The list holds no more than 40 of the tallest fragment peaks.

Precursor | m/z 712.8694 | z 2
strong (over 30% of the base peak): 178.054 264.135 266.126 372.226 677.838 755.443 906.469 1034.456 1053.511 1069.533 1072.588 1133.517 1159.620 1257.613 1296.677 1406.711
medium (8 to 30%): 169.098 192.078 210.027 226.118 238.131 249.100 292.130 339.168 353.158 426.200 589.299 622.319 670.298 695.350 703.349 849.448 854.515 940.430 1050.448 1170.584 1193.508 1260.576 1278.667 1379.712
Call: AH(cam)SSMVGVNLPQK (70%) or (cam)-AHSSMVGVNLPQK (5%)
Measured neutral mass: 1423.724 Da
Fragment assignments (best match): y3 (372.226) | y7 (755.443) | y8 (854.515) | y10 (1072.588) | y11 (1159.620) | b2 (266.126) | b3 (353.158) | b6 (670.298) | b9 (940.430) | b10 (1053.511) | a2 (238.131)

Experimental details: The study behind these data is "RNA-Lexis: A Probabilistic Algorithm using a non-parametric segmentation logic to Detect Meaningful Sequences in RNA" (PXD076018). This one is from Homo sapiens. The peptides result from digestion with trypsin. The measurements were made on Orbitrap Exploris 480. Charge deconvolution was applied to those fragments whose charge was readable.